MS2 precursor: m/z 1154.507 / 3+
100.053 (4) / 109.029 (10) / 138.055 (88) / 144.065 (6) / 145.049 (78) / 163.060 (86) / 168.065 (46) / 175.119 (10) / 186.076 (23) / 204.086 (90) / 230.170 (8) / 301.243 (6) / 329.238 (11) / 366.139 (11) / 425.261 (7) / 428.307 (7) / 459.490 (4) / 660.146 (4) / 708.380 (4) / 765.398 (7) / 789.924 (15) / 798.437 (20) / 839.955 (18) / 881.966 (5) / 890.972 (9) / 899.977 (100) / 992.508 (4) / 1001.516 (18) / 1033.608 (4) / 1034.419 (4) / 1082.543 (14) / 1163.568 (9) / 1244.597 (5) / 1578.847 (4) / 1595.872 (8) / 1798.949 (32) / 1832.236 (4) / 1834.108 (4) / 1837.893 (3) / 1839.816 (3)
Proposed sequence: [TMT6plex]-VVN[Glycan:HexNAc2Hex9]STTGPGEHLR isolated at M+1
Assignment confidence: 90%
Mods: a TMT 6/10/11-plex tag on the N-terminus and an N-glycan of composition HexNAc2Hex9 on N3 | Elemental formula: C135[13C]4H231N22[15N]O77 | Monoisotopic mass: 3459.4972 Da | Cleavages seen: 6 of 12 | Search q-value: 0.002 | Neutral mass: 3460.499 Da (M+1 peak)
Fragment ions: 138.055 [ox HexNAc fragment], 144.065 [ox HexNAc fragment], 168.065 [ox HexNAc-2H2O], 175.119 [y1], 186.076 [ox HexNAc-H2O], 204.086 [ox HexNAc], 230.170 [tag ion], 301.243 [a1], 329.238 [b1], 366.139 [ox HexHexNAc], 425.261 [y3], 428.307 [b2], 708.380 [y6], 765.398 [y7], 798.437 [Y0^2], 899.977 [Y1^2], 1001.516 [Y2^2], 1082.543 [Y3^2], 1163.568 [Y4^2], 1244.597 [Y5^2], 1595.872 [Y0], 1798.949 [Y1]

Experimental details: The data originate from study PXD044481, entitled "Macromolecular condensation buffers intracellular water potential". Sampled organism(s): Mus musculus. The sample: material: primary lung fibroblasts; tmt channels: control, hypoosmotic, hyperosmotic, low temperature, high temperature (duplicates) mixed in one run. The proteins underwent trypsin digestion. Instrument: Q Exactive (fragmentation by HCD).